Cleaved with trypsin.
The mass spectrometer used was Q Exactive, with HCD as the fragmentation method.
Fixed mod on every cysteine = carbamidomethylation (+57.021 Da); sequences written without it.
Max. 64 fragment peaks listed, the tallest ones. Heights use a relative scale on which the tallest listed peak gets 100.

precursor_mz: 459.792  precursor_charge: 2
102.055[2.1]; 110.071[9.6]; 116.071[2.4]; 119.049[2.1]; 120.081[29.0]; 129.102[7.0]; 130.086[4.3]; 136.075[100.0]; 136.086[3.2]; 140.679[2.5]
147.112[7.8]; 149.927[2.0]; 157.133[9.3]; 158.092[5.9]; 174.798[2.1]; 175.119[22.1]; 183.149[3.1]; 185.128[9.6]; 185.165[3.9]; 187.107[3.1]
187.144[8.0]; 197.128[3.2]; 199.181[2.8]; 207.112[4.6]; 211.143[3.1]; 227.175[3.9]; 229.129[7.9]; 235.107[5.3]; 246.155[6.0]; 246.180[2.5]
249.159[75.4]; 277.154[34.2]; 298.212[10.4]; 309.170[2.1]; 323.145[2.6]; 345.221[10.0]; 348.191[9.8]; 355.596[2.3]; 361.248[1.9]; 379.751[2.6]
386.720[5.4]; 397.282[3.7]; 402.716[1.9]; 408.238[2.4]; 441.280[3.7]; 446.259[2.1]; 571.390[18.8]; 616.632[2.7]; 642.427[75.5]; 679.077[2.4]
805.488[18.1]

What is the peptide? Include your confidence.
LYAILVAR 99%

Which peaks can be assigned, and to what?
Y immonium 136.075 | y(6) 642.427 | a(2) 249.159 | b(2) 277.154 | y(1) 175.119 | y(5) 571.390 | y(7) 805.488 | int. AIL 298.212 | y(3) 345.221 | b(3) 348.191 | int. AI 185.128 | int. AI-CO 157.133 | y(2)-NH3 229.129 | y(2) 246.155 | y(1)-NH3 158.092 | int. YA 235.107 | int. YA-CO 207.112 | int. IL 227.175 | int. AILV 397.282 | y(4)-NH3 441.280 | int. IL-CO 199.181

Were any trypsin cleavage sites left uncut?
Zero.

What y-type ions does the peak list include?
y1, y2, y3, y5, y6 and y7.